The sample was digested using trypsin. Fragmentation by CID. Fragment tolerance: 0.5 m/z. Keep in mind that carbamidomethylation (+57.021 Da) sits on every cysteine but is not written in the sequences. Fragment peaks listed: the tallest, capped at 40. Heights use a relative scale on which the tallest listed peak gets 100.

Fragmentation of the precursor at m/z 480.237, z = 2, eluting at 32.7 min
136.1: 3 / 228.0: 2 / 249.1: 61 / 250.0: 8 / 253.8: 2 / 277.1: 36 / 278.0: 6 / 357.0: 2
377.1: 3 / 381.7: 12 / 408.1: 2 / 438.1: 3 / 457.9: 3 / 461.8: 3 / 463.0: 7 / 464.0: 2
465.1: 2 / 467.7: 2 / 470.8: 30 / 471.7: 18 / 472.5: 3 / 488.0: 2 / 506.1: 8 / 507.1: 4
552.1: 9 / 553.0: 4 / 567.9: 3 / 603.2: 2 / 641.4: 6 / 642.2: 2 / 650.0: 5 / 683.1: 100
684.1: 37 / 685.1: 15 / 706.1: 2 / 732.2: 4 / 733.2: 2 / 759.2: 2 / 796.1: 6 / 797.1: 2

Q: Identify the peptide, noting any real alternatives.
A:
#1 YLMNYGAK (prob. 0.99)

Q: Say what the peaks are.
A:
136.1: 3 [unknown] / 228.0: 2 [unknown] / 249.1: 61 [a2+] / 250.0: 8 [unknown] / 253.8: 2 [unknown] / 277.1: 36 [b2+] / 278.0: 6 [unknown] / 357.0: 2 [unknown]
377.1: 3 [unknown] / 381.7: 12 [unknown] / 408.1: 2 [b3+] / 438.1: 3 [y4+] / 457.9: 3 [unknown] / 461.8: 3 [unknown] / 463.0: 7 [unknown] / 464.0: 2 [unknown]
465.1: 2 [unknown] / 467.7: 2 [unknown] / 470.8: 30 [parent-H2O++] / 471.7: 18 [unknown] / 472.5: 3 [unknown] / 488.0: 2 [unknown] / 506.1: 8 [unknown] / 507.1: 4 [unknown]
552.1: 9 [y5+] / 553.0: 4 [y5+ 13C] / 567.9: 3 [unknown] / 603.2: 2 [unknown] / 641.4: 6 [unknown] / 642.2: 2 [unknown] / 650.0: 5 [unknown] / 683.1: 100 [y6+]
684.1: 37 [y6+ 13C] / 685.1: 15 [unknown] / 706.1: 2 [unknown] / 732.2: 4 [unknown] / 733.2: 2 [unknown] / 759.2: 2 [unknown] / 796.1: 6 [unknown] / 797.1: 2 [unknown]

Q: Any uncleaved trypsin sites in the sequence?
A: Missed cleavages: none.

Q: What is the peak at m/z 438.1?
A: m/z 438.1 is y4+: the last 4 residues (YGAK), charge 1+.

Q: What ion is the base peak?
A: m/z 683.1 is labelled y6+, which refers to the last 6 residues (MNYGAK), charge 1+.